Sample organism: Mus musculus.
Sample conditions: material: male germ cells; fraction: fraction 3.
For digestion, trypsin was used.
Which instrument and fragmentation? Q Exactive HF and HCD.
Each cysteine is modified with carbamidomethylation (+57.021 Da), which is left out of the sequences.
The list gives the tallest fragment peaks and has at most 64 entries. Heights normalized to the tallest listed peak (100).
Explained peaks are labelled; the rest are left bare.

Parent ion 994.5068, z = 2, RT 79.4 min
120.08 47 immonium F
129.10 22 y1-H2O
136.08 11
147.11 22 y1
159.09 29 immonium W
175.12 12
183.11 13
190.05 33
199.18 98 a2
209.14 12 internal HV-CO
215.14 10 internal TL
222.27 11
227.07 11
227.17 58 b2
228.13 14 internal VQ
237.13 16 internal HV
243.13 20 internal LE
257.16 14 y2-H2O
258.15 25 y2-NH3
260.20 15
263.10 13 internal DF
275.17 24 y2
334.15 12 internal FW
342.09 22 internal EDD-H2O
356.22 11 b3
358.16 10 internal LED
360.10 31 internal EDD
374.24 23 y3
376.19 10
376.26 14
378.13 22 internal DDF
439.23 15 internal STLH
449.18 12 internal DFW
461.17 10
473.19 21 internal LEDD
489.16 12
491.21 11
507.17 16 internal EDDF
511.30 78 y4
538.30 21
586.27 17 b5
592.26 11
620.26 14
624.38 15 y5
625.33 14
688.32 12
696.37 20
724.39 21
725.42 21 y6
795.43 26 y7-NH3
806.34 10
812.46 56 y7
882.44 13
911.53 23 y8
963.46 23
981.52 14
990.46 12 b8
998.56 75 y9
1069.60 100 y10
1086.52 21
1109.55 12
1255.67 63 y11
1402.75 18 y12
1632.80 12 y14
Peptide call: LLEDDFWASVSTLHVQK (firm)
Modified residues: none; Error: -3.0 ppm; Share of listed intensity explained: 75%; Precursor neutral mass: 1986.999 Da